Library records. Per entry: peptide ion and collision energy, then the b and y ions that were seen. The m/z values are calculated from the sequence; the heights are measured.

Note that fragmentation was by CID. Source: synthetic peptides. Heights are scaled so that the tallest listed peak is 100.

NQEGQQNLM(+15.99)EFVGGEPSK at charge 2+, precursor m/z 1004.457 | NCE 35
331.198 45 y3
372.151 11 b3
429.173 3 b4
460.240 7 y4
475.235 1 y9²⁺
517.262 17 y5
557.231 8 b5
574.283 100 y6
662.316 1 y12²⁺
673.352 33 y7
685.290 6 b6
790.375 3 y14²⁺
799.333 12 b7
818.885 3 y15²⁺
820.420 35 y8
883.407 40 y16²⁺
912.417 9 b8
947.436 12 y17²⁺
949.463 30 y9
1059.452 6 b9
1096.498 41 y10
1188.495 13 b10
1209.582 20 y11
1323.625 45 y12
1335.563 10 b11
1434.632 53 b12
1451.683 25 y13
1491.653 5 b13
1548.675 7 b14
1579.742 6 y14
1636.764 22 y15
1677.717 36 b15
1765.806 7 y16
1774.770 1 b16
1861.802 1 b17

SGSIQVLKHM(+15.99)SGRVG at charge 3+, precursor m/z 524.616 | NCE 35
166.108 1 y3²⁺
175.108 1 y2
194.619 1 y4²⁺
232.093 9 b3
238.135 1 y5²⁺
311.652 4 y6²⁺
331.209 1 y3
345.177 5 b4
380.182 26 y7²⁺
388.230 4 y4
407.245 1 b8²⁺
444.229 33 y8²⁺
473.235 23 b5
475.262 26 y5
500.771 56 y9²⁺
549.292 13 b10²⁺
550.306 63 y10²⁺
572.304 7 b6
592.808 2 b11²⁺
614.335 100 y11²⁺
621.319 2 b12²⁺
622.298 13 y6
670.877 36 y12²⁺
685.388 7 b7
699.370 2 b13²⁺
714.393 24 y13²⁺
742.904 4 y14²⁺
759.357 7 y7
813.483 1 b8
887.452 1 y8
950.542 1 b9
1000.536 1 y9

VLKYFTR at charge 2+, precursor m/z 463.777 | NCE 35
175.119 10 y1
213.160 11 b2
276.167 5 y2
326.197 1 b5²⁺
341.255 5 b3
357.700 75 y5²⁺
414.242 41 y6²⁺
423.235 26 y3
504.318 15 b4
586.298 100 y4
651.386 4 b5
714.393 70 y5
752.434 11 b6
827.477 7 y6